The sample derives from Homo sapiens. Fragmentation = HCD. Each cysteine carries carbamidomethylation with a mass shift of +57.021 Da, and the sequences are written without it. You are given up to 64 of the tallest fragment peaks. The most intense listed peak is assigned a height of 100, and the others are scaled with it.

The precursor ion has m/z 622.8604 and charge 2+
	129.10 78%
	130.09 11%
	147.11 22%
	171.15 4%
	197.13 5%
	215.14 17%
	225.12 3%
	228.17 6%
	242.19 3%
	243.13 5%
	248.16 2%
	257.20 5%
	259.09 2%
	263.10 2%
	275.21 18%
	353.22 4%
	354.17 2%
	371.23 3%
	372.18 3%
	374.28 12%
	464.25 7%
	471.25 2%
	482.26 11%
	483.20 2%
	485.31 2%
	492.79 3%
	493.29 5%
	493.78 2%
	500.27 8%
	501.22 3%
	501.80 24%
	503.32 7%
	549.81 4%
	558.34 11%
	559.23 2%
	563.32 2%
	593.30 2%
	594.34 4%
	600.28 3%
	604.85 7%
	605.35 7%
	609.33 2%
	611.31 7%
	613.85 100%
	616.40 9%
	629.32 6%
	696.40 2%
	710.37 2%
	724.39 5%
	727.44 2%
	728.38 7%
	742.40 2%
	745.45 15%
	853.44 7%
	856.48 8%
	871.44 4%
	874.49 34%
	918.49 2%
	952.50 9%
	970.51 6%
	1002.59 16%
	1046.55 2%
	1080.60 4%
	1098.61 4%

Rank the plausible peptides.
ELKEEIEVKK (0.99)

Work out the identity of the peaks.
147.11: y1 | 275.21: y2 | 374.28: y3 | 503.32: y4 | 616.40: y5 | 745.45: y6 | 874.49: y7 | 1002.59: y8 | 501.80: y8(2+) | 558.34: y9(2+) | 243.13: b2 | 371.23: b3 | 500.27: b4 | 629.32: b5 | 742.40: b6 | 871.44: b7 | 970.51: b8 | 1098.61: b9 | 549.81: b9(2+) | 129.10: y1-18 | 130.09: y1-17 | 257.20: y2-18 | 485.31: y4-18 | 727.44: y6-18 | 856.48: y7-18 | 492.79: y8-18(2+) | 493.29: y8-17(2+) | 225.12: b2-18 | 353.22: b3-18 | 482.26: b4-18 | 611.31: b5-18 | 724.39: b6-18 | 853.44: b7-18 | 952.50: b8-18 | 1080.60: b9-18 | 215.14: a2 | 613.85: precursor-18(2+) | 228.17: internal VK | 242.19: internal LK | 259.09: internal EE | 354.17: internal EEI-18 | 372.18: internal EEI | 471.25: internal EIEV